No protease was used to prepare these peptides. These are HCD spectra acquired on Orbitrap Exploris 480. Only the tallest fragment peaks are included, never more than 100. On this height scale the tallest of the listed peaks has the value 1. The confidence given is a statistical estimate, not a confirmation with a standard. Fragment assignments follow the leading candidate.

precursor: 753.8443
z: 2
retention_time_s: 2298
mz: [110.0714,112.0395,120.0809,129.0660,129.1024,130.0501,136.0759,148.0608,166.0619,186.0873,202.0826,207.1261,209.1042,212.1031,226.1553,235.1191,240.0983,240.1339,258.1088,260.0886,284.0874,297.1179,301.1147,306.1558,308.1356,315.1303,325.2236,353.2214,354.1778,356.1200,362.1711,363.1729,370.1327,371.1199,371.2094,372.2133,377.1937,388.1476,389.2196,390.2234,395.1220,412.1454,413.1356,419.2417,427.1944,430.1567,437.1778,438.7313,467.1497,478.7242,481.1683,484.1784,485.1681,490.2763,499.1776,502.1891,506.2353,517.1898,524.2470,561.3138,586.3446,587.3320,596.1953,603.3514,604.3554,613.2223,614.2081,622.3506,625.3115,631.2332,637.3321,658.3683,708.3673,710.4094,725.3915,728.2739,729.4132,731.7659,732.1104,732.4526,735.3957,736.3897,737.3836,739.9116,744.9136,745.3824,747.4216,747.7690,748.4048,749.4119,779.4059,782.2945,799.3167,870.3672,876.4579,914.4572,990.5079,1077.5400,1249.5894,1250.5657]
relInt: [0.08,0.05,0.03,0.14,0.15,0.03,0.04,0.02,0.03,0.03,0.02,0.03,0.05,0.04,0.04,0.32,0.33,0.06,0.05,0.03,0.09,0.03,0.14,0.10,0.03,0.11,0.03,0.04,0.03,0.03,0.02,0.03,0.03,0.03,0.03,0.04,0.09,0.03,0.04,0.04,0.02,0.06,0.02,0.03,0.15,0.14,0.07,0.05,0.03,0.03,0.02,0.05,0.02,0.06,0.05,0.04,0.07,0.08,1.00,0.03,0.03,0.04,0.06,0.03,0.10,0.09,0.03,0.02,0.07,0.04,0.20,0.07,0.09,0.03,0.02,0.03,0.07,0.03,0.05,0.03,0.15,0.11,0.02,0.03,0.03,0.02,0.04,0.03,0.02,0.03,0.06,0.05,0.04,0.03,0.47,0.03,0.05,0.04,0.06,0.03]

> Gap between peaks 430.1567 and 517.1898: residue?
Difference 87.0331, in line with serine (S) (residue mass 87.0320).

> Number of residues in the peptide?
Number of residues: 15.

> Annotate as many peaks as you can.
ion	m/z
y1 +E	148.0608
y4 +HAA	427.1944
y5 +P	524.2470
y6 +I	637.3321
y7 +A	708.3673
y8 +A	779.4059
y9 +P	876.4579
y9^2+	438.7313
y10 +N	990.5079
y11 +S	1077.5400
y13 +GD	1249.5894
b1 +[Acetyl]-S	130.0501
b2 +Q	258.1088
b3 +G	315.1303
b4 +D	430.1567
b5 +S	517.1898
b6 +N	631.2332
b8 +PA	799.3167
b9 +A	870.3672
y5-H2O	506.2353
b2-H2O	240.0983
b3-H2O	297.1179
b4-H2O	412.1454
b4-NH3	413.1356
b5-H2O	499.1776
b6-H2O	613.2223
b6-NH3	614.2081
b8-NH3	782.2945
internal QG	186.0873
internal SN	202.0826
internal PH-CO	207.1261
internal HA	209.1042
internal NP	212.1031
internal PH	235.1191
internal PAA	240.1339
internal GDS	260.0886
internal QGD	301.1147
internal PHA	306.1558
internal PAAI	353.2214
internal NPAA	354.1778
internal PHAA	377.1937
internal QGDS	388.1476
internal AIPH	419.2417
internal PAAIPH	587.3320
Imm-H	110.0714

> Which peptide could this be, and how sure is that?
- [Acetyl]-SQGDSNPAAIPHAAE: near certain, 99%

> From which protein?
Platelet-activating factor acetylhydrolase IB subunit alpha2 (PAFAH1B2, P68402, Homo sapiens), residues 2 to 16.

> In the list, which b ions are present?
b1, b2, b3, b4, b5, b6, b8 and b9.